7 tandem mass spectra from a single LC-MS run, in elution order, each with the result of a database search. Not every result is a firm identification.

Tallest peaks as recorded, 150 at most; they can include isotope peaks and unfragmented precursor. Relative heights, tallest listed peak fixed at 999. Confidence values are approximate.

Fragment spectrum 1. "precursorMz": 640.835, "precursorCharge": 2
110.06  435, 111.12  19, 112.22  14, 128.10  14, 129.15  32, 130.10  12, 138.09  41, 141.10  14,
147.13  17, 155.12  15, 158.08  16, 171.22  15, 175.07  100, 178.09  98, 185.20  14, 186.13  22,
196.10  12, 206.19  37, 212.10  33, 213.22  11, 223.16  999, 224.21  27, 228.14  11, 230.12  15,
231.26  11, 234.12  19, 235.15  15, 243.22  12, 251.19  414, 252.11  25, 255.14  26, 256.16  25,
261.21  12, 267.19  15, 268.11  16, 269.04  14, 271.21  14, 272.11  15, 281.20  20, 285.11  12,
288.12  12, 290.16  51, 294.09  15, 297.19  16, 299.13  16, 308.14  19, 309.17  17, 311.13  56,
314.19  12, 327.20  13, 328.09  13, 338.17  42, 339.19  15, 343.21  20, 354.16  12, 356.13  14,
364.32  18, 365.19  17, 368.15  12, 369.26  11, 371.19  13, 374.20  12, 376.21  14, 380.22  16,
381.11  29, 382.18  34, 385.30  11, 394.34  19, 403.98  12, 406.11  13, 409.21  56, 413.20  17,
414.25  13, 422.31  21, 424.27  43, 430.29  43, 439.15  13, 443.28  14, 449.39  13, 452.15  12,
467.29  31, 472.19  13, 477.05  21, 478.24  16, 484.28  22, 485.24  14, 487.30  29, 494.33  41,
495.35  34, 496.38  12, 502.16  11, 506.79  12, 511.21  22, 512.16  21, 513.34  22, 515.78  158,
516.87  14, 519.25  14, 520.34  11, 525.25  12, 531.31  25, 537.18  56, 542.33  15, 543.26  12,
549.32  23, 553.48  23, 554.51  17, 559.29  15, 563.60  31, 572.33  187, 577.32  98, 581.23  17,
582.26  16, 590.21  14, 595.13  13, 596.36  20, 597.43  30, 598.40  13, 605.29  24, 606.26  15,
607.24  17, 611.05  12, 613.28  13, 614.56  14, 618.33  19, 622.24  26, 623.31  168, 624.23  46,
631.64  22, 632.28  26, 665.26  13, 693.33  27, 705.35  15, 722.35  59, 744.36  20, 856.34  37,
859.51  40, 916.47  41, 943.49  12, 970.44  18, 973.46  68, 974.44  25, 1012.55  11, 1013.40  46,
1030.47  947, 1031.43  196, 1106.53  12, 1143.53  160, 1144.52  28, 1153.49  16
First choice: HIGGGHK[Carbamidomethyl]QAYR
Confidence: 0.75
Also possible: other (0.25)
Neutral mass: 1279.655 Da
Matched peaks:
175.07	y1
223.16	a2
251.19	b2
290.16	b3-H2O
338.17	y2
409.21	y3
422.31	b5
430.29	y6²⁺
487.30	y8²⁺
515.78	y9²⁺
537.18	y4
572.33	y10²⁺
722.35	y5
859.51	y6
916.47	y7
973.46	y8
974.44	y8 iso1
1013.40	y9-NH3
1030.47	y9
1031.43	y9 iso1
1143.53	y10
1144.52	y10 iso1

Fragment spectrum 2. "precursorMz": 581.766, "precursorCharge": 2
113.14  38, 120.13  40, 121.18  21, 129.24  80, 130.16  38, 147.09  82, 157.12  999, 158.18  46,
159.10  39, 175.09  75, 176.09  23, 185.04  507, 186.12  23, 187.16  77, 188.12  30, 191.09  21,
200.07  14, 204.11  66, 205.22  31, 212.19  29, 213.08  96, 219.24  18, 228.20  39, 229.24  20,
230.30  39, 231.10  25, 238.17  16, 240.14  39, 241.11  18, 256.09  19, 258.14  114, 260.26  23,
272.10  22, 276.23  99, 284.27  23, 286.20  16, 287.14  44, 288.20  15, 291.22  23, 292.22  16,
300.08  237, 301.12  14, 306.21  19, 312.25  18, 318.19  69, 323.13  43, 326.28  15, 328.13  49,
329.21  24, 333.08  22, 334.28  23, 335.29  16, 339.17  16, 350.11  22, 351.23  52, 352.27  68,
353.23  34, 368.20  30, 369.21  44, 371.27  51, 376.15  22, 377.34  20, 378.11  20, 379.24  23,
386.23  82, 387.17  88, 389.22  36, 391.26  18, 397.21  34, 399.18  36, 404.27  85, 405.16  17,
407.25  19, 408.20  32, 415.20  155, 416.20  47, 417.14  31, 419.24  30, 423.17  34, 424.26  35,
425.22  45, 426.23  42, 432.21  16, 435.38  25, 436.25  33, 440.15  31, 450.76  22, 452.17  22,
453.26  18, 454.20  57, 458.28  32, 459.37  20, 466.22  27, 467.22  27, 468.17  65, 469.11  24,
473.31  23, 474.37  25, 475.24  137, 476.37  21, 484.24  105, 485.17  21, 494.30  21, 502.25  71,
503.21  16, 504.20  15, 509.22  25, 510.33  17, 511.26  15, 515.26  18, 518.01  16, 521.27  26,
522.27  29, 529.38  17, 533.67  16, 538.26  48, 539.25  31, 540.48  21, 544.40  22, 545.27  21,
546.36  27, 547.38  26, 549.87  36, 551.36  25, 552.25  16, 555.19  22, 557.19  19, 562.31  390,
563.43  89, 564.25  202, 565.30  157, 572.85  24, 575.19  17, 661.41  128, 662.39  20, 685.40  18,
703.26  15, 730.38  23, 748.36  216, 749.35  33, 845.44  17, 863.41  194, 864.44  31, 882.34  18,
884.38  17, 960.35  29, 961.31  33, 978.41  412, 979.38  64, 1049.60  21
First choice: [Delta:H(2)C(2)]-SADDSVSAQEK
Confidence: 0.70
Also possible: other (0.30)
Neutral mass: 1161.517 Da
Matched peaks:
147.09	y1
157.12	a2
185.04	b2
258.14	y2-H2O
272.10	a3
276.23	y2
300.08	b3
386.23	y3-H2O
387.17	a4 or y3-NH3
397.21	b4-H2O
404.27	y3
405.16	y3 iso1
415.20	b4
416.20	b4 iso1
458.28	y4-NH3
475.24	y4
476.37	y4 iso1
484.24	b5-H2O
485.17	b5-H2O iso1
502.25	b5
503.21	b5 iso1
562.31	y5
563.43	y5 iso1
661.41	y6
662.39	y6 iso1
730.38	y7-H2O
748.36	y7
749.35	y7 iso1
863.41	y8
864.44	y8 iso1
978.41	y9
979.38	y9 iso1

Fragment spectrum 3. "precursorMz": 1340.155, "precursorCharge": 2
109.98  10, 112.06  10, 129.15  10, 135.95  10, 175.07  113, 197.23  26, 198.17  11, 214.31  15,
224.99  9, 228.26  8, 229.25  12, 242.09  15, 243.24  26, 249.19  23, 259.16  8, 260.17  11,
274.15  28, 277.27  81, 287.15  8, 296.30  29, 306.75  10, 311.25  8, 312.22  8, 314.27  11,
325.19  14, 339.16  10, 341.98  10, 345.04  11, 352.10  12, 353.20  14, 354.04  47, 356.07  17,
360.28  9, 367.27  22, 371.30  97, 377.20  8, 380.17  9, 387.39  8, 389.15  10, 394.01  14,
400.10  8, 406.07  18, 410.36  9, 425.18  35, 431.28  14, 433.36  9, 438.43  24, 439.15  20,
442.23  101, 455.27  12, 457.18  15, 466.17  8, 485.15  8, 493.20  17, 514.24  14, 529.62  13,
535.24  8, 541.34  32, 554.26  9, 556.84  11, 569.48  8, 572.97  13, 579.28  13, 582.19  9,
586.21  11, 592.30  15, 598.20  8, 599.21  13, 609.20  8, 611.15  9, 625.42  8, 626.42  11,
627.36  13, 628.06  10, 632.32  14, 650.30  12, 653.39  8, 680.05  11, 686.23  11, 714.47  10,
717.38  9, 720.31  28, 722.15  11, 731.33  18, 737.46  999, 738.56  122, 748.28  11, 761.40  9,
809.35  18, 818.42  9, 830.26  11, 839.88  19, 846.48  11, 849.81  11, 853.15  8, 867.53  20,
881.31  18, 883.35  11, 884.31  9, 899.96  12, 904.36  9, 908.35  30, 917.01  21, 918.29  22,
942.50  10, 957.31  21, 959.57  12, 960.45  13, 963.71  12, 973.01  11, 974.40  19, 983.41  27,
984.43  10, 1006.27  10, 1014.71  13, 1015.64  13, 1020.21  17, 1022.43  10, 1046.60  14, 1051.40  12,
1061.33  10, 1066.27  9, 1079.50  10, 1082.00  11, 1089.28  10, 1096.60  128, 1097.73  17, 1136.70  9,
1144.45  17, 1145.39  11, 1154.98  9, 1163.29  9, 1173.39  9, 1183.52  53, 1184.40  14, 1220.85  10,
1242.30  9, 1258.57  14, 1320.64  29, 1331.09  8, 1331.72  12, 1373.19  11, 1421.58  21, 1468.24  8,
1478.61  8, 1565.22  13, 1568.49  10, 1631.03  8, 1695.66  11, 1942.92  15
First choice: IYIQ[Deamidated]NVDHC[Carbamidomethyl]NTHSPFDPVVAPVR
Confidence: 0.25
Also possible: IYIQN[Deamidated]VDHC[Carbamidomethyl]NTHSPFDPVVAPVR (0.20); IYIQNVDHC[Carbamidomethyl]N[Deamidated]THSPFDPVVAPVR (0.20); other (0.35)
The site of the modification is ambiguous.
Neutral mass: 2678.295 Da
Matched peaks for the leading candidate:
175.07	y1
249.19	a2
274.15	y2
277.27	b2
354.04	y3-NH3
371.30	y3
425.18	y4-NH3
442.23	y4
541.34	y5
720.31	y7-NH3
737.46	y7
738.56	y7 iso1
917.01	y16²⁺
1096.60	y10
1097.73	y10 iso1
1183.52	y11
1184.40	y11 iso1
1320.64	y12
1421.58	y13

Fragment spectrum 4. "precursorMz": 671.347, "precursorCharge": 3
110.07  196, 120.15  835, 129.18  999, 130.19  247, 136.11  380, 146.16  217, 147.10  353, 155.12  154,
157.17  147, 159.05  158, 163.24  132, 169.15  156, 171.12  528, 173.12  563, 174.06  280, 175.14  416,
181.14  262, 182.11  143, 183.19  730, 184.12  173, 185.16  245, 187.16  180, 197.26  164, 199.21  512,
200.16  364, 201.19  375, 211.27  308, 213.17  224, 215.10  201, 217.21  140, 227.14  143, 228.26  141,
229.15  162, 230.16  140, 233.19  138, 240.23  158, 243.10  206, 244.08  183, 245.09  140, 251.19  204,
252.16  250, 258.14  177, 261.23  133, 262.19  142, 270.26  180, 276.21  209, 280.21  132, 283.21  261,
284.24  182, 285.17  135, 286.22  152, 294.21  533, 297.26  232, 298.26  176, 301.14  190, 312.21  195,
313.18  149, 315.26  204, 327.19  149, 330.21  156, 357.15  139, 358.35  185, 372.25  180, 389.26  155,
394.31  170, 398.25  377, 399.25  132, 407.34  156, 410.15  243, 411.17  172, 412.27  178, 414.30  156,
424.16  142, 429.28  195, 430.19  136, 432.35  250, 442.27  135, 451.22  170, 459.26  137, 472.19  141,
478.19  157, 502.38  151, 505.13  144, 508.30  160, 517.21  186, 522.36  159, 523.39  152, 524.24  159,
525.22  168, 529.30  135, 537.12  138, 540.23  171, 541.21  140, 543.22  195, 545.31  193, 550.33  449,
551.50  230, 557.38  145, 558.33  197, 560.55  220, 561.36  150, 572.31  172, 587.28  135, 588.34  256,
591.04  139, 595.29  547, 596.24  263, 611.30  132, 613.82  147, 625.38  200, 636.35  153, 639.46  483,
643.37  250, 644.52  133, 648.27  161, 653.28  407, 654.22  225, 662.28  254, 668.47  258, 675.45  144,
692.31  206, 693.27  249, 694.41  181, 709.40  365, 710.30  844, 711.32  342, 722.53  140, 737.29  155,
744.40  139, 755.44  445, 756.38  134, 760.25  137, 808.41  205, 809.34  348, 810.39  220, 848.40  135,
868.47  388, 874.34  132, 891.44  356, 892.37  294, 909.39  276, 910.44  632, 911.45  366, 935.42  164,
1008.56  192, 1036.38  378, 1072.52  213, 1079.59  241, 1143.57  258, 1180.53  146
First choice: YLSNDLR[Deamidated]VASAKLSQATSS
Confidence: 0.35
Also possible: YLSN[Deamidated]DLRVASAKLSQATSS (0.35); NLPLGEFAGRFAGSSDVFK (0.10); other (0.20)
Neutral mass: 2011.019 Da
Matched peaks for the leading candidate:
136.11	Y immonium
294.21	y3
478.19	b4
550.33	b15³⁺ or y16³⁺
693.27	y7
710.30	y14²⁺
868.47	y17²⁺
910.44	b17²⁺

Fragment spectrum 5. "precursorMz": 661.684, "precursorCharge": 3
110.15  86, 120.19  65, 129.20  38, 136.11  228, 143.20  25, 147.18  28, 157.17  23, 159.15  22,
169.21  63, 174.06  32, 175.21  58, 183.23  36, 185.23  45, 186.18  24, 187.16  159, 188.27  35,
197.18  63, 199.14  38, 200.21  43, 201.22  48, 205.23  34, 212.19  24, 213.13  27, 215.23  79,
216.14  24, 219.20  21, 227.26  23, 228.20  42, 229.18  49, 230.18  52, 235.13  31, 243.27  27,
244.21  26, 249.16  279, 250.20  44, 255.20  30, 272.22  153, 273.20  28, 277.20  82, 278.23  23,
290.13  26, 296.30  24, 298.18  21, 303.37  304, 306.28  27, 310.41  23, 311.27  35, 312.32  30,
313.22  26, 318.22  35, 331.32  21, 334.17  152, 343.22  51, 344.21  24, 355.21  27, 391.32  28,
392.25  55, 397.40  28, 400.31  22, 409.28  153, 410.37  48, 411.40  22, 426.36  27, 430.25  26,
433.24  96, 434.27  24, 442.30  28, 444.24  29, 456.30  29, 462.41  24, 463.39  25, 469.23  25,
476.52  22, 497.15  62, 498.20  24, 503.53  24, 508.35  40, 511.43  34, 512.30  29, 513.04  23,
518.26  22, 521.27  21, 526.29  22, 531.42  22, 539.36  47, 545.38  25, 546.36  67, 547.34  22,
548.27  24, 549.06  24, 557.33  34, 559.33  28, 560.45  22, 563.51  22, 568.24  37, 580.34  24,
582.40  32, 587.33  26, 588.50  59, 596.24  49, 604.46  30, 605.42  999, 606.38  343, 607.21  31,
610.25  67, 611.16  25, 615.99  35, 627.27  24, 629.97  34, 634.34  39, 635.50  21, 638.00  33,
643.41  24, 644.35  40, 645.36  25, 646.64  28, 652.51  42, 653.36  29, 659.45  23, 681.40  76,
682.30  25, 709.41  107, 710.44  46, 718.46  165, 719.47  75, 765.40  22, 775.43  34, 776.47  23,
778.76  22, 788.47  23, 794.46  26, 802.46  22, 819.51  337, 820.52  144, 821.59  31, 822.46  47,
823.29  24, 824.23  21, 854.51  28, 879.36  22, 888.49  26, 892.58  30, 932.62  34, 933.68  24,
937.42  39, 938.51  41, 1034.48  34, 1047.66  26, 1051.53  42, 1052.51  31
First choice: LYDW[Dioxidation]VLDNITIPVHPR
Confidence: 0.90
Modified residues: dioxidation on W4 | Neutral mass: 1982.030 Da | Order not fixed by the main ion series: L1-Y2, D3-W4
Matched peaks:
110.15	H immonium
136.11	Y immonium
175.21	y1
249.16	a2
272.22	y2
277.20	b2
303.37	y5²⁺
409.28	y3
410.37	y3 iso1
508.35	y4
605.42	y5
606.38	y5 iso1
610.25	b4
611.16	b4 iso1
709.41	b5
710.44	b5 iso1
718.46	y6
719.47	y6 iso1
819.51	y7
820.52	y7 iso1
822.46	b6
823.29	b6 iso1
932.62	y8
933.68	y8 iso1
937.42	b7
1051.53	b8
1052.51	b8 iso1

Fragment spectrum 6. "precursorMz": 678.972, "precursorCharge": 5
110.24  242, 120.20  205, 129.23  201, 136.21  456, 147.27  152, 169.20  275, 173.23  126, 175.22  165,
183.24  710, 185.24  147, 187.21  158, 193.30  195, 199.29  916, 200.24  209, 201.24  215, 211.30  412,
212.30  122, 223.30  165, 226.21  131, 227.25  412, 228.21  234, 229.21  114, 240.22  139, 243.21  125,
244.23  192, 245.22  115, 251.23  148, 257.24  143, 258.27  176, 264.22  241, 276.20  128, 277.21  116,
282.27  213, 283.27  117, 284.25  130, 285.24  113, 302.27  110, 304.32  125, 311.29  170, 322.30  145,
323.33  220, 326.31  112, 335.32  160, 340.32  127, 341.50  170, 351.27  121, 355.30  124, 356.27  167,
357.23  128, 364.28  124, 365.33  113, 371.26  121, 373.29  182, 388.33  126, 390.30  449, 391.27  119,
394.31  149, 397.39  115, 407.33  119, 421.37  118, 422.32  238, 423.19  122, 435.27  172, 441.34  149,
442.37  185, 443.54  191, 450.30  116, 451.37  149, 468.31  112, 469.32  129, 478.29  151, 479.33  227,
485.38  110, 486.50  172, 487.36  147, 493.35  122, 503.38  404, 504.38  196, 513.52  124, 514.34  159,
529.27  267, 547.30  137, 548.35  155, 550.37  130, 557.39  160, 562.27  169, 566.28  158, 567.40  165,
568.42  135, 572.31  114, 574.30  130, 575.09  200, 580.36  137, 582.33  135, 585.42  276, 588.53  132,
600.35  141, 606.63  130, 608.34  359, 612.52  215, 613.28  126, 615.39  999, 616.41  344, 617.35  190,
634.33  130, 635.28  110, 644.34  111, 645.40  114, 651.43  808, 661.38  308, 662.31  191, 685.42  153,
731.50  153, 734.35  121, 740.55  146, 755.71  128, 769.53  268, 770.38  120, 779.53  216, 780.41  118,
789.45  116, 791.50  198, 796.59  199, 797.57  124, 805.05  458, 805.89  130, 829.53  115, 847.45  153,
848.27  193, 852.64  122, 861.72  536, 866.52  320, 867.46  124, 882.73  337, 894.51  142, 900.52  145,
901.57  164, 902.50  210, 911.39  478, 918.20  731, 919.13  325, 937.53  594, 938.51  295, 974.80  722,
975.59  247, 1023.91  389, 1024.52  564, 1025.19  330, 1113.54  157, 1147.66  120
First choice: LIEEEALKENTQEVHAIVPVPIASYLLNEK at M+1
Confidence: 0.98
Modified residues: none | Neutral mass: 3389.824 Da (M+1 peak) | Order not fixed by the main ion series: E4-A6, L7-A16, P19-V20, P21-I22
Matched peaks:
136.21	Y immonium
147.27	y1
199.29	a2
227.25	b2
276.20	y2
356.27	b3
390.30	y3
391.27	y3 iso1
503.38	y4
616.41	y5
685.42	b6
779.53	y6
780.41	y6 iso1
866.52	y7
867.46	y7 iso1
882.73	y16²⁺ or b15²⁺
918.20	b16²⁺
937.53	y8
938.51	y8 iso1
974.80	b17²⁺
1024.52	b18²⁺
1147.66	y10

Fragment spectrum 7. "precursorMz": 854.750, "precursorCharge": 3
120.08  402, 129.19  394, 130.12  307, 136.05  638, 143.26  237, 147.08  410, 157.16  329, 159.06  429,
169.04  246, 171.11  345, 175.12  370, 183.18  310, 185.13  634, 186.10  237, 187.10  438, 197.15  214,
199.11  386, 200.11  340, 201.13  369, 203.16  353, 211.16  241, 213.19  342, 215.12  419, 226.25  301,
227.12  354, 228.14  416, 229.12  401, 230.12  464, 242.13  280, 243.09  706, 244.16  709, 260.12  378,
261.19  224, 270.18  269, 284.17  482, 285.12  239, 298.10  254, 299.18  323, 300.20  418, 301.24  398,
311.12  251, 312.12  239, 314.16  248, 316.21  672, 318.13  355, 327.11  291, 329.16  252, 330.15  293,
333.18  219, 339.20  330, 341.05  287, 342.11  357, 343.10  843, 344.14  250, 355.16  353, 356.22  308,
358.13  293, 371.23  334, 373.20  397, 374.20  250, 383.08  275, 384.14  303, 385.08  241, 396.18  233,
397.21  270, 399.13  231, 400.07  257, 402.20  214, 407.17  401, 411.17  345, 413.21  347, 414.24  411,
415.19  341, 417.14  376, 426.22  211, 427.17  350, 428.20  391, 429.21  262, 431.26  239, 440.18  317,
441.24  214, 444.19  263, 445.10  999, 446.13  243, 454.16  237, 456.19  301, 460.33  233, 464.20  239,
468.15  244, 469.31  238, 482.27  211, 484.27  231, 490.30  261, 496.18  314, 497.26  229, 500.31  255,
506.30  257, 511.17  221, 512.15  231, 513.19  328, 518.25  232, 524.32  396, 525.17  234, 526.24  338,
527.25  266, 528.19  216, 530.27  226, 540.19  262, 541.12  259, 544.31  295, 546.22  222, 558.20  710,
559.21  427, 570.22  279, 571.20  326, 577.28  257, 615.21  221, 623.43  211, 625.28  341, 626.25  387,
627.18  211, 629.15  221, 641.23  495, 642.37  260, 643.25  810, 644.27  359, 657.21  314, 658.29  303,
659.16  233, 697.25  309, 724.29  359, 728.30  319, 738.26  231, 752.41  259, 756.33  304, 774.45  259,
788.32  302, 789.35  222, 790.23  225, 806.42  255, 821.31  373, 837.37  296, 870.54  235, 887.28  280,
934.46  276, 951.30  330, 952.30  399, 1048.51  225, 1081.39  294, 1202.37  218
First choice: IN[Deamidated]SLPDDTLIC[Carbamidomethyl]C[Carbamidomethyl]AHEYTLANIK
Confidence: 0.95
Modified residues: deamidation on N2, carbamidomethylation on C11 and carbamidomethylation on C12 | Neutral mass: 2561.228 Da | Order not fixed by the main ion series: I1-S3, L4-P5, T8-H14, E15-T17, A19-N20
Matched peaks:
136.05	Y immonium
147.08	y1
201.13	a2
242.13	y2-H2O
260.12	y2
298.10	b3-H2O
316.21	b3
445.10	y4
446.13	y4 iso1
526.24	b5
558.20	y5
641.23	b6
642.37	b6 iso1
738.26	b7-H2O or b13²⁺
756.33	b7
806.42	b14²⁺
934.46	y8-NH3
951.30	y8

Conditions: Organism(s): Salmonella phage SPN3US. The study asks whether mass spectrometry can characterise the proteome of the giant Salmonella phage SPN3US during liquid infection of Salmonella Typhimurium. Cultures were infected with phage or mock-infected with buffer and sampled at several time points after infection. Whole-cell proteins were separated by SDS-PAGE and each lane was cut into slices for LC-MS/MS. Sample conditions: material: cells; medium: M9CA medium with glucose. Peptides were produced with trypsin as the protease. Acquisition instrument: Orbitrap Fusion Lumos. Low-resolution MS/MS; allow 0.5 m/z on fragment masses.